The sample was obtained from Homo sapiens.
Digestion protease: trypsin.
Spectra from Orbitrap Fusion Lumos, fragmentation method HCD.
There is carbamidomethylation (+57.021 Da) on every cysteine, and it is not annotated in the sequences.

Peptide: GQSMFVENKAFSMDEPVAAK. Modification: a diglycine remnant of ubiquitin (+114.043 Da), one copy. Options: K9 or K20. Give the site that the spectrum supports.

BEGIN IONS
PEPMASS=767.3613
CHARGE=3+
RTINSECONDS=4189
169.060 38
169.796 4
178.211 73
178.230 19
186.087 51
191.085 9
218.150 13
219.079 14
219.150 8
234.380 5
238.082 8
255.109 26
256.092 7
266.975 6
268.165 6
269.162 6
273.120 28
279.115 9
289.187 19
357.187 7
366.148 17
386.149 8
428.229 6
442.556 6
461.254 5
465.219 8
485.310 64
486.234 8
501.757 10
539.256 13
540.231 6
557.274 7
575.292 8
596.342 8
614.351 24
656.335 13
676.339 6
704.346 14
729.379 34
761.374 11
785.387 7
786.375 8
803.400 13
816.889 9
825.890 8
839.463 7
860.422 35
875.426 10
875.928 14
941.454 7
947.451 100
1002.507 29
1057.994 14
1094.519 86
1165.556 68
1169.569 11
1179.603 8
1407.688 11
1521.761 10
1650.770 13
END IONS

K9 fits y9 at 947.451, y10 at 1094.519 and y11 at 1165.556; the alternative, K20, fails to. The modification is placed on K9, which gives GQSMFVENK[GG]AFSMDEPVAAK.

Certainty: confident
Fragment assignments:
* 947.45 = y9
* 1094.52 = y10
* 1165.56 = y11
* 485.31 = y5
* 186.09 = b2
* 169.06 = b2-NH3
* 860.42 = y8
* 729.38 = y7
* 273.12 = b3
* 255.11 = b3-H2O
* 614.35 = y6
* 289.19 = y3
* 366.15 = internal SMF
* 219.08 = internal SM
* 704.35 = y12++
* 875.93 = y15++ M+1
* 1057.99 = y18++
* 539.26 = y10-NH3++
* 218.15 = y2
* 1650.77 = y14
* 761.37 = y13++
* 1407.69 = y12
* 875.43 = y15++
* 191.09 = internal SM-CO
* 816.89 = y14-H2O++
* 279.12 = internal MF
* 386.15 = b4-H2O
* 575.29 = internal NK[GG]AF
* 825.89 = y14++
* 465.22 = y9-H2O++
* 596.34 = y6-H2O
* 486.23 = internal ENK[GG]
* 256.09 = b3-NH3
* 357.19 = internal NK[GG]
* 428.23 = internal NK[GG]A
* 268.17 = internal PVA
* 461.25 = internal K[GG]AF